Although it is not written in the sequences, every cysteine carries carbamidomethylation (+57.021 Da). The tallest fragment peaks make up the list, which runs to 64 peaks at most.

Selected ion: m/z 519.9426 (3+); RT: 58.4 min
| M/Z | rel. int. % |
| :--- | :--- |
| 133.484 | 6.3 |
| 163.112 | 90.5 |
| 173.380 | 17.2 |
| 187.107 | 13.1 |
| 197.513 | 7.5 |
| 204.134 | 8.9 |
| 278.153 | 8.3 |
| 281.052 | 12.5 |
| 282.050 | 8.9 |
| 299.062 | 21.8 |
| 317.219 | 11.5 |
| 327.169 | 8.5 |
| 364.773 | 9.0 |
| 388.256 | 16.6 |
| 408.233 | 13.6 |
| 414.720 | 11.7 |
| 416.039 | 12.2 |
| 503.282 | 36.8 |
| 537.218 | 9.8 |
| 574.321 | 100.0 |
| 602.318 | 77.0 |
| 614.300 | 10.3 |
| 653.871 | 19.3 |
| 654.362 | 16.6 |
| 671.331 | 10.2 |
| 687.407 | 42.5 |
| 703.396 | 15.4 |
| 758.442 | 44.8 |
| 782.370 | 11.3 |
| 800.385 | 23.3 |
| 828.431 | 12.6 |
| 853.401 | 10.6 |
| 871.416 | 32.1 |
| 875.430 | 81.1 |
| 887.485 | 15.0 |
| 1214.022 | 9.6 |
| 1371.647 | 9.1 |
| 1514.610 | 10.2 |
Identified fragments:
y2 +GK	204.134
y3 +L	317.219
y4 +A	388.256
y5 +D	503.282
y6 +A	574.321
y7 +L	687.407
y8 +A	758.442
y9 +E	887.485
b7	671.331
b8 +E	800.385
b9 +A	871.416
y2-NH3	187.107
b8-H2O	782.370
b9-H2O	853.401
Proposed sequence: ADVQGSLEALADALGK
ID confidence: 99%
Also possible: none close
Mods: none | Theoretical neutral mass: 1556.8046 Da | Intensity explained: 43% | Protein: Translation initiation factor IF-2 (infB, A0A0D8FYI4) | Position in protein: 726-741 | Observed mass: 1556.806 Da

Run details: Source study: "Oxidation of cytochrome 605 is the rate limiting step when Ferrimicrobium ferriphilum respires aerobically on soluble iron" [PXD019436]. The analysed material came from Ferrimicrobium acidiphilum DSM 19497. Digestion: trypsin. Fragment spectra were generated by HCD and measured on Orbitrap Fusion.